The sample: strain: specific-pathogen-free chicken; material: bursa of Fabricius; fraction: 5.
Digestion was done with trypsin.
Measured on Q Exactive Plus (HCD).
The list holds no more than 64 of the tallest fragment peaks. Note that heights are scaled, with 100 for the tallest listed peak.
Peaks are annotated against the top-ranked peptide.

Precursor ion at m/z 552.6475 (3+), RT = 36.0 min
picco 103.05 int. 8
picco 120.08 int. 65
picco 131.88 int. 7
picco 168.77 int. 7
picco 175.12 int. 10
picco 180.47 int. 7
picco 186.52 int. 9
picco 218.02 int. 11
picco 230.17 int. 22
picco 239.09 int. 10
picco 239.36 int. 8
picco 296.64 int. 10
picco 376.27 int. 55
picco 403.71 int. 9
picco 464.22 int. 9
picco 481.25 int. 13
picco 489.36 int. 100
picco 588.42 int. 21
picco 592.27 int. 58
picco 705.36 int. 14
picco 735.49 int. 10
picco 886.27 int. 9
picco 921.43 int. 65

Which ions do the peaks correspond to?
y1 +K(+229.16)	376.27
y2 +L	489.36
y3 +V	588.42
y4 +F	735.49
b2 +(+229.16)-CM	464.22
b3 +Q	592.27
b4 +L	705.36
b6 +TD	921.43
imm F	120.08
intact tag	230.17

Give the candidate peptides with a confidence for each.
(+229.16)-CMQLTDFVLK(+229.16) 99%

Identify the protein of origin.
Large ribosomal subunit protein eL14 (RPL14, A0A8V0Z4Q7), residues 63 to 72.

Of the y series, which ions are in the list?
y1, y2, y3 and y4.